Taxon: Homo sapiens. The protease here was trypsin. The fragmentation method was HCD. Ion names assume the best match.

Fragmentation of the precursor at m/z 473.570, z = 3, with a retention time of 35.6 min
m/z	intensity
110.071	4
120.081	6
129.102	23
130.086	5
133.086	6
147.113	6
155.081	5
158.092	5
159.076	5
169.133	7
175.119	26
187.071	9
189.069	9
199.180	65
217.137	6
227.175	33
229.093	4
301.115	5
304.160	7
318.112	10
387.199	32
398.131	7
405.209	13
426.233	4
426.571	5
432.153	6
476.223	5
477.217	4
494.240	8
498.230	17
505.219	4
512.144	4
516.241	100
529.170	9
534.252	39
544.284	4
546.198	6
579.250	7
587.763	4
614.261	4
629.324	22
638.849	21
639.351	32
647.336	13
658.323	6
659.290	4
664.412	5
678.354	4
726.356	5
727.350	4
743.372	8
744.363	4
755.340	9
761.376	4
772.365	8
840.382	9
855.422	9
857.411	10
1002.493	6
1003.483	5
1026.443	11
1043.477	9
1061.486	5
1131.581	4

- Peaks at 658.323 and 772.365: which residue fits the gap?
  gap=114.042; residue=asparagine (N); residue mass=114.043

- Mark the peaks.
    516.241 y4-H2O
  199.180 a2
  534.252 y4
  227.175 b2
  387.199 y3-H2O
  175.119 y1
  629.324 y5-H2O
  647.336 y5
  405.209 y3
  857.411 y7-H2O
  318.112 int(MGE)
  187.071 int(GE)
  189.069 int(MG)
  755.340 b7-NH3
  1043.477 y9-H2O
  772.365 b7
  743.372 y6-H2O
  304.160 y2
  432.153 int(MGEN)
  658.323 b6
  159.076 int(GE-CO)
  301.115 int(GEN)
  1061.486 y9
  158.092 y1-NH3
  761.376 y6
  544.284 b5
  229.093 int(NN)
  587.763 y10-H2O++

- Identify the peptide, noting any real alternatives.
  * LLMGENNLETER [99%]

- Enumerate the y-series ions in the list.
  y1, y2, y3, y4, y5, y6 and y9.